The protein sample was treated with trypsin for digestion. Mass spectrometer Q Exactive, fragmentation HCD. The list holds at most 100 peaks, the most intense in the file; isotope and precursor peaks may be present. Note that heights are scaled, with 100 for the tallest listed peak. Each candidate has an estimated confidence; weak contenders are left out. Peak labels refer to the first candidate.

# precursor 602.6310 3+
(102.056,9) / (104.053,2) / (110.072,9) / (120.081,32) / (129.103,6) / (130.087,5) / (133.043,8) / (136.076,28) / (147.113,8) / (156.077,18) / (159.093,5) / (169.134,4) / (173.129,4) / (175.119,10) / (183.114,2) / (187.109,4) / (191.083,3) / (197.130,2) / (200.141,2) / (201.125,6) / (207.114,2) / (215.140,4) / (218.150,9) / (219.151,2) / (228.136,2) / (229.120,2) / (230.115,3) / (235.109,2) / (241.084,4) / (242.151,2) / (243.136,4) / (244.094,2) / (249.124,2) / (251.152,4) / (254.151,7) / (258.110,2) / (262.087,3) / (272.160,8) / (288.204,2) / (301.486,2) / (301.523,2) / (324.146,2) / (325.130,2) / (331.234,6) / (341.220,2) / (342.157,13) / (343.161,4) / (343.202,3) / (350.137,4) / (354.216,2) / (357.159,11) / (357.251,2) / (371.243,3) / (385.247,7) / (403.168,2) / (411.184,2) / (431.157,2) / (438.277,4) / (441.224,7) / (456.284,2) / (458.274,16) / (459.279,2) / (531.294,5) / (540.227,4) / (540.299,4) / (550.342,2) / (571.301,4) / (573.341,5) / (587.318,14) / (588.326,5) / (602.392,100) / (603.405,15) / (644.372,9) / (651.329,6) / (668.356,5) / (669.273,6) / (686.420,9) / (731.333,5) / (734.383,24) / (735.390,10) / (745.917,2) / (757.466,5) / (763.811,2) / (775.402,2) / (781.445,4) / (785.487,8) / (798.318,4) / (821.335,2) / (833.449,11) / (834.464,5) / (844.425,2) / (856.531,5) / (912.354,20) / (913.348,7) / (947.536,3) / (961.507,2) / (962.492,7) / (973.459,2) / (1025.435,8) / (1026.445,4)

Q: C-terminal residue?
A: Arginine (R)

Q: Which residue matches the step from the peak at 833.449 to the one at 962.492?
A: Difference 129.043, in line with glutamate (E) (residue mass 129.043).

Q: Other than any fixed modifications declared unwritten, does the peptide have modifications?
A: Modified: yes (carbamidomethylation on C3 and carbamidomethylation on C6).

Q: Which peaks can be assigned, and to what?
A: 120.081 is immonium F | 734.383 is y6 | 458.274 is y4 | 587.318 is y5 | 357.159 is b3-H2O | 833.449 is y7 | 175.119 is y1 | 735.390 is y6 iso1 | 102.056 is immonium E | 133.043 is immonium C(cam) | 962.492 is y8 | 588.326 is y5 iso1 | 731.333 is b6 | 571.301 is b5 | 215.140 is b2 | 371.243 is y3 | 197.130 is b2-H2O | 459.279 is y4 iso1 | 354.216 is y3-NH3 | 844.425 is b7 | 403.168 is internal C[Carbamidomethyl]LE | 973.459 is b8

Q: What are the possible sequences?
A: LTC[Carbamidomethyl]PVC[Carbamidomethyl]LEVFESPVR
Estimated confidence: 90%
Further peaks fit a co-eluting peptide: DAYAVLLDAVR, 2+, precursor 603.33. Ions: 350.137 is b3 | 573.341 is y5 | 686.420 is y6 | 785.487 is y7 | 856.531 is y8